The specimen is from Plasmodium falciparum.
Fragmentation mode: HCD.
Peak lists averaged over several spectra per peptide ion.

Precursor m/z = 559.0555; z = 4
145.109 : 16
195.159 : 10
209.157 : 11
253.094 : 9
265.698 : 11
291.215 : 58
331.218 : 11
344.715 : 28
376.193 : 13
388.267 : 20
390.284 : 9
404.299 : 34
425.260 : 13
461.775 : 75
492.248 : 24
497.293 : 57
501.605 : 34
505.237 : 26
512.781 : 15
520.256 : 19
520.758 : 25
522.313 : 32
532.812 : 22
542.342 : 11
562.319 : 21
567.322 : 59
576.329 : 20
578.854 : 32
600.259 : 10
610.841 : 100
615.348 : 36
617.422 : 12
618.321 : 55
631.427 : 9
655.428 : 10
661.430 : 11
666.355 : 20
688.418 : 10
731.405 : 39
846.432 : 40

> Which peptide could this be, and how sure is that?
1. [iTRAQ4plex]-K[iTRAQ4plex]IMFNAASVHDILENSR (99%)

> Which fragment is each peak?
* 145.109 = tag ion
* 209.157 = b1^2+
* 253.094 = int HD
* 265.698 = b2^2+
* 331.218 = b3^2+
* 376.193 = y3
* 461.775 = b5^2+
* 492.248 = y8^2+
* 497.293 = b6^2+
* 501.605 = b11^3+
* 505.237 = y4
* 532.812 = b7^2+
* 567.322 = b8-H2O^2+
* 576.329 = b8^2+
* 618.321 = y5
* 661.430 = b3
* 731.405 = y6
* 846.432 = y7

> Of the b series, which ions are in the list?
b1, b2, b3, b5, b6, b7, b8 and b11.

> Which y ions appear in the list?
y3, y4, y5, y6, y7 and y8.